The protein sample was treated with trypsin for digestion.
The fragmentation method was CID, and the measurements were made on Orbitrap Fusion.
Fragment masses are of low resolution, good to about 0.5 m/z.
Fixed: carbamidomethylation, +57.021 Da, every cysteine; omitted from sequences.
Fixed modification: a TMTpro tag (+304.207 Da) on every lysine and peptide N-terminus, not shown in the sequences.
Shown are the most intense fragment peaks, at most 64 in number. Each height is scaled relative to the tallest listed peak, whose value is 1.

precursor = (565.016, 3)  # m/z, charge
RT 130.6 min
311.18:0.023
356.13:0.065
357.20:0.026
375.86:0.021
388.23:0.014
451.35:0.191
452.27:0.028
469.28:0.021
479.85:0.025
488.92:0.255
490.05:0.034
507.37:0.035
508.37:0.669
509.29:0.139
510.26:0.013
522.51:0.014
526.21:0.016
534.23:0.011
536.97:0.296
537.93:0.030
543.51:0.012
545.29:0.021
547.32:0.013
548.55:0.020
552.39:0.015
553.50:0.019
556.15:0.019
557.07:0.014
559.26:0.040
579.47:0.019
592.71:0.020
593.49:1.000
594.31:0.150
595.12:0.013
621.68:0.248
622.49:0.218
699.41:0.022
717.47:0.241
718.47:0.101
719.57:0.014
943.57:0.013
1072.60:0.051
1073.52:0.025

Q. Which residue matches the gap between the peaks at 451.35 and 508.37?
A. For a gap of 57.02, the match is glycine (G), with residue mass 57.02.

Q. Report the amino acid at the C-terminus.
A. Lysine (K).

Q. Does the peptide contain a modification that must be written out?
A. None.

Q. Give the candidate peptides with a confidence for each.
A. LVSIPEEIGK
P(correct): 99%

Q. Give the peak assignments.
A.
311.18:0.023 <y3^2>
356.13:0.065 <unassigned>
357.20:0.026 <unassigned>
375.86:0.021 <y4^2>
388.23:0.014 <unassigned>
451.35:0.191 <y1>
452.27:0.028 <y1 isotope>
469.28:0.021 <unassigned>
479.85:0.025 <y6-18^2>
488.92:0.255 <y6^2>
490.05:0.034 <unassigned>
507.37:0.035 <unassigned>
508.37:0.669 <y2>
509.29:0.139 <y2 isotope>
510.26:0.013 <unassigned>
522.51:0.014 <unassigned>
526.21:0.016 <unassigned>
534.23:0.011 <unassigned>
536.97:0.296 <b7^2>
537.93:0.030 <unassigned>
543.51:0.012 <unassigned>
545.29:0.021 <y7^2>
547.32:0.013 <unassigned>
548.55:0.020 <unassigned>
552.39:0.015 <unassigned>
553.50:0.019 <unassigned>
556.15:0.019 <unassigned>
557.07:0.014 <unassigned>
559.26:0.040 <precursor-18^3>
579.47:0.019 <unassigned>
592.71:0.020 <unassigned>
593.49:1.000 <b8^2>
594.31:0.150 <unassigned>
595.12:0.013 <unassigned>
621.68:0.248 <b9^2 or y3>
622.49:0.218 <unassigned>
699.41:0.022 <b4-18>
717.47:0.241 <b4>
718.47:0.101 <b4 isotope>
719.57:0.014 <unassigned>
943.57:0.013 <b6>
1072.60:0.051 <b7>
1073.52:0.025 <b7 isotope>

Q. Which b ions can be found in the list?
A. b4, b6, b7 and b8.